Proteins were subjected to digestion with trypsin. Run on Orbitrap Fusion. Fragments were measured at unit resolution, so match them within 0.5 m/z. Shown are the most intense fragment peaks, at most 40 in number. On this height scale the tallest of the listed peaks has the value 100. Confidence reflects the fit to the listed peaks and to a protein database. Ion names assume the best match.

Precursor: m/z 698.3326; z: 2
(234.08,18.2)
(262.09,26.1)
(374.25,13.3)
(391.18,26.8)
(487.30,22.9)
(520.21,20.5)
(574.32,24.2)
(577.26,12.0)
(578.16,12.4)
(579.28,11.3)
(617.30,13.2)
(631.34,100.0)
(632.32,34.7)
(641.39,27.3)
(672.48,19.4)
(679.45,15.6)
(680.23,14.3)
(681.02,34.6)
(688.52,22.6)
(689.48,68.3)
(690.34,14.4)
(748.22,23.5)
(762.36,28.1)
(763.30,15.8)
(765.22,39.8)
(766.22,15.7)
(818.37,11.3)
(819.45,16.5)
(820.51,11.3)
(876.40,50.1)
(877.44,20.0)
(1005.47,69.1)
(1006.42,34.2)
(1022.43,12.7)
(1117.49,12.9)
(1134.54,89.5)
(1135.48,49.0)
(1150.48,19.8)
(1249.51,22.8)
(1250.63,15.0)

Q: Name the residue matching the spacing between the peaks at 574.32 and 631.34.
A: Taking the difference yields 57.02, in agreement with glycine (G), residue mass 57.02.

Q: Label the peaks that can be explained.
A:
* 234.08 = a2
* 262.09 = b2
* 374.25 = y3
* 391.18 = b3
* 487.30 = y4
* 520.21 = b4
* 574.32 = y5
* 617.30 = b5-NH3
* 631.34 = y6
* 632.32 = y6 13C
* 641.39 = y11++
* 689.48 = parent-H2O++
* 748.22 = b6-NH3
* 762.36 = y7
* 763.30 = y7 13C
* 765.22 = b6
* 766.22 = b6 13C
* 876.40 = y8
* 877.44 = y8 13C
* 1005.47 = y9
* 1006.42 = y9 13C
* 1022.43 = b9
* 1117.49 = y10-NH3
* 1134.54 = y10
* 1135.48 = y10 13C
* 1150.48 = b10
* 1249.51 = b11
* 1250.63 = b11 13C

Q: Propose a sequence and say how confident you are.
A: NFEENMGSLQVK
How sure: near certain
Alternative assignments: none

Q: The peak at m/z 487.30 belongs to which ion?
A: m/z 487.30 represents y4, namely the last 4 residues (LQVK), charge 1+.

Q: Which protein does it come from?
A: NADP-dependent oxidoreductase domain-containing protein (KP509_10G076900, A0A8T2U0T7), residues 288 to 299.

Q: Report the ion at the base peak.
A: Identity of m/z 631.34: y6 - the last 6 residues (GSLQVK), charge 1+.